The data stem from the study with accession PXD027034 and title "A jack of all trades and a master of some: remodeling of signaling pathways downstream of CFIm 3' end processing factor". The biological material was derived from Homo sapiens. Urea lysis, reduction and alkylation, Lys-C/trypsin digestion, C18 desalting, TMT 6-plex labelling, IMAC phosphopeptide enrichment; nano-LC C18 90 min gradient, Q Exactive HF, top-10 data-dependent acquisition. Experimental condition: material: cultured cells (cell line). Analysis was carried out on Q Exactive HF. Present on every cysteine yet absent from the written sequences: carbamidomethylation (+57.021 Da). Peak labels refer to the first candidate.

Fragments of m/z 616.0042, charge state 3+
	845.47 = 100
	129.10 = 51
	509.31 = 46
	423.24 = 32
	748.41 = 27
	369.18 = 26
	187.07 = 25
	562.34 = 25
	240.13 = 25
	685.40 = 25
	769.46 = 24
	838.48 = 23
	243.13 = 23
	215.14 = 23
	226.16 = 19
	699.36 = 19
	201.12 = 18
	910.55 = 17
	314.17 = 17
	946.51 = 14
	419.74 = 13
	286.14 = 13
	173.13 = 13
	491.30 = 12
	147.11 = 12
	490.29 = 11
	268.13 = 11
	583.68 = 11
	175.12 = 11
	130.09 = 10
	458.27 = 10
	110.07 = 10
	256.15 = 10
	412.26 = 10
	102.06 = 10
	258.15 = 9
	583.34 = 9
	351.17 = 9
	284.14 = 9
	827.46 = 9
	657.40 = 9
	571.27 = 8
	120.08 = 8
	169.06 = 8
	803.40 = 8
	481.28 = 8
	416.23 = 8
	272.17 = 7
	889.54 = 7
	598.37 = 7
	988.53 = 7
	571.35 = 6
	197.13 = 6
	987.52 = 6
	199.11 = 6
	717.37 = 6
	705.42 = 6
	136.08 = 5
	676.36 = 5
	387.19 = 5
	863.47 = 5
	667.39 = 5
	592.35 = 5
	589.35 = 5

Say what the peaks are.
ion	m/z
y(1) +R	175.12
y(2) +P	272.17
y(4) +SV	458.27
y(5) +L	571.35
y(7) +PT	769.46
b(6)	598.37
b(7) +S	685.40
b(9) +PK	910.55
y(8)-H3PO4	838.48
y(8)-H3PO4^2+	419.74
b(7)-H2O	667.39
b(10)-H3PO4^2+	490.29
a(7)	657.40
parent-H3PO4^3+	583.34
parent-H3PO4^3+ iso1	583.68

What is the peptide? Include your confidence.
RGASLLSPKS(ph)PTLSVPR
Probability: 0.99

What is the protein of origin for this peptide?
Max-like protein X (MLX, Q9UH92), residues 39 to 55.

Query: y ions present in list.
y1, y2, y4, y5 and y7.

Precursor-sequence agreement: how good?
m/z calculated: 616.0031. Resulting error: +1.9 ppm.